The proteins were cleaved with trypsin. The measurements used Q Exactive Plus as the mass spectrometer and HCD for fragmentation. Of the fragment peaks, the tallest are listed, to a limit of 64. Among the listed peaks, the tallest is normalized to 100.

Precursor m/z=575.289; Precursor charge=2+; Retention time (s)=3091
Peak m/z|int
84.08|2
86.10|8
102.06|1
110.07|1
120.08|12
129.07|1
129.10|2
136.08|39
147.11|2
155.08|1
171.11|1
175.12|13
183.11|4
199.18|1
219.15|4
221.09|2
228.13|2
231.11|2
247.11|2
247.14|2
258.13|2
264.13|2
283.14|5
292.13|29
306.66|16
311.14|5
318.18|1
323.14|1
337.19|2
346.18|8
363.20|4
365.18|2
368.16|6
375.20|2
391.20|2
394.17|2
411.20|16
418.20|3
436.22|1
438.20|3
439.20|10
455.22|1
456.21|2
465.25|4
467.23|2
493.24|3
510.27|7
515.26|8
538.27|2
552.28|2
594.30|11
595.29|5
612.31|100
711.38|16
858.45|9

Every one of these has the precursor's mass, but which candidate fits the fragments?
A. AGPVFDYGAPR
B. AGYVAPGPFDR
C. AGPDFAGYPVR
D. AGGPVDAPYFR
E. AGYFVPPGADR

E, peptide AGYFVPPGADR. The number of matched b and y ions is 2 for A, 5 for B, 2 for C, 3 for D and 12 for E.

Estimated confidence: 99%
Assigned peaks:
y6: 612.31
Y immonium: 136.08
b3: 292.13
a4: 411.20
y7: 711.38
y6++: 306.66
y1: 175.12
F immonium: 120.08
y6-H2O: 594.30
b4: 439.20
y8: 858.45
y5: 515.26
a5: 510.27
internal-GYF: 368.16
internal-YF-CO: 283.14
internal-YF: 311.14
internal-FV-CO: 219.15
y4: 418.20
internal-PPGAD: 438.20
internal-FV: 247.14
internal-GYFV: 467.23
y5++: 258.13
a3: 264.13
b5: 538.27
internal-GY: 221.09
internal-PG: 155.08
b2: 129.07